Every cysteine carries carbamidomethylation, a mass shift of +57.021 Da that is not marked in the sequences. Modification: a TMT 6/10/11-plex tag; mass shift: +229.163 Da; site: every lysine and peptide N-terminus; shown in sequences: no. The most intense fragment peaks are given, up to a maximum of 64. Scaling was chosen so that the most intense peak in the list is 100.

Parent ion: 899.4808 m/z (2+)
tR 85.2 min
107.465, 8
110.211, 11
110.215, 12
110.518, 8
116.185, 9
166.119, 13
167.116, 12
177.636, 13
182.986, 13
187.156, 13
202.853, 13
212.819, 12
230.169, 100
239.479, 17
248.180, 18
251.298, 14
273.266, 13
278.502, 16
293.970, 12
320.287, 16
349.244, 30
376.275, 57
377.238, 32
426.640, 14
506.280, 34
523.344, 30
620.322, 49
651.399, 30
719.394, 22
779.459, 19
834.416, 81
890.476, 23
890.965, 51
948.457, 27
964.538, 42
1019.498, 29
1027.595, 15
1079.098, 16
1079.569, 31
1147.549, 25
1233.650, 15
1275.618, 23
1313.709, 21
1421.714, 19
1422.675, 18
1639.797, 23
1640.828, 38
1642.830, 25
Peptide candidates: {"FENVDNAQQFK": "99%"}
Modified residues: only the fixed ones
Calculated mass: 1796.9463 Da
Mass error: +0.4 ppm
Explained intensity: 65%
Neutral mass: 1796.947 Da
Residues whose order the peaks leave open: none
Peak identities:
- 230.169: tag ion
- 349.244: a1
- 376.275: y1
- 377.238: b1
- 506.280: b2
- 523.344: y2
- 620.322: b3
- 651.399: y3
- 719.394: b4
- 779.459: y4
- 834.416: b5
- 890.476: prec-H2O++
- 890.965: prec-NH3++
- 948.457: b6
- 964.538: y6
- 1019.498: b7
- 1079.569: y7
- 1147.549: b8
- 1275.618: b9
- 1421.714: y10
- 1422.675: b10

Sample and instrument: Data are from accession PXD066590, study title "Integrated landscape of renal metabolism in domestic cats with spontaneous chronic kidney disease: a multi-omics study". The specimen is from Felis catus. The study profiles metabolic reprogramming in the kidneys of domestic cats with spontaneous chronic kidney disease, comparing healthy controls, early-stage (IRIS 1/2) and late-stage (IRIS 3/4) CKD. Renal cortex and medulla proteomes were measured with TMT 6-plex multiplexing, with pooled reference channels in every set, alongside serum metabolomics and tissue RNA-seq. Sample details: material: kidney cortex. The sample was digested using trypsin. Run on Orbitrap Fusion Lumos.